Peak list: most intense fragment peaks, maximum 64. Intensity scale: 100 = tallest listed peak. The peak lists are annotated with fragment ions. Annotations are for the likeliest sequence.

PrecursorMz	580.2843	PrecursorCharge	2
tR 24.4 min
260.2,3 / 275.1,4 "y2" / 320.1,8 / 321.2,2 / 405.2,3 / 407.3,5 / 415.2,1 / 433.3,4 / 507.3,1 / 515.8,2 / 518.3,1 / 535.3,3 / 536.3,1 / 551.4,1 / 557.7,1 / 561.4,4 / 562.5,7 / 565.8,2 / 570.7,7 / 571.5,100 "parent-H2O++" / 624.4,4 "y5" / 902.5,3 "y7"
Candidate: EQYDSYVKK
Posterior probability: 0.99
Other candidates: n/a
Monoisotopic mass: 1158.5557 Da
Mass error: -1.4 ppm
Bonds covered: 3 of 8
Observed mass: 1158.554 Da

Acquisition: The sample comes from Bacteroides thetaiotaomicron. Recorded for this sample: strain: 3731. The enzyme used for digestion was trypsin. Which instrument and fragmentation? LTQ Orbitrap Classic and CID. Fragment masses are of low resolution, good to about 0.5 m/z.